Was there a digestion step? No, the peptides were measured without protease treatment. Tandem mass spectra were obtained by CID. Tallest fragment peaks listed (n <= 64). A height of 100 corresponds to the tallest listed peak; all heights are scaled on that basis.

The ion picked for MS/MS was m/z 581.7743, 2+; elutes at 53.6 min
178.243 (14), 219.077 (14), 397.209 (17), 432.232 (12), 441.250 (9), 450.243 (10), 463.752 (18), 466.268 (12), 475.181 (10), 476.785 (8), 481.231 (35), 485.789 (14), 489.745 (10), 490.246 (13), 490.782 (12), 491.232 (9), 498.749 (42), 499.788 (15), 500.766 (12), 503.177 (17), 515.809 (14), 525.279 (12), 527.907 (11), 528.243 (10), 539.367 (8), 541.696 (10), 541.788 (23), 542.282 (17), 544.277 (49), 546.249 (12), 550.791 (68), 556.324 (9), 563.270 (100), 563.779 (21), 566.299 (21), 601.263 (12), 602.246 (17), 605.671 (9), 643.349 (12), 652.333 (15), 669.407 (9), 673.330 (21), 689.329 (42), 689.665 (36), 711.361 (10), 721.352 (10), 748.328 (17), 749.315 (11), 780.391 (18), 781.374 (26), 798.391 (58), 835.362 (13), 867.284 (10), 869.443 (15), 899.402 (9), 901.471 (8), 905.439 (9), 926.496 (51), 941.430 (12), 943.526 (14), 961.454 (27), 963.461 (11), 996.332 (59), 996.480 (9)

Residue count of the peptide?
It contains 9 residues.

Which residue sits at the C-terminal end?
Tyrosine (Y)

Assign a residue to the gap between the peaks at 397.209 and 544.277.
Observed difference: 147.068. Matching residue: phenylalanine (F). Residue mass: 147.068.

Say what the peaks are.
y3: 397.21
y4: 544.28
y5: 643.35
y7: 905.44
b8++: 491.23
b4-NH3: 503.18
b5-H2O: 601.26
b5-NH3: 602.25
b6-H2O: 748.33
b6-NH3: 749.32
b7-H2O: 835.36
b8-H2O: 963.46

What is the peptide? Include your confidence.
QEDFVFSKY (99%)

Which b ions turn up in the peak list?
b8.

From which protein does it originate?
Lysosomal-trafficking regulator (LYST, Q99698), residues 386 to 394.

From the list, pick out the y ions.
y3, y4, y5 and y7.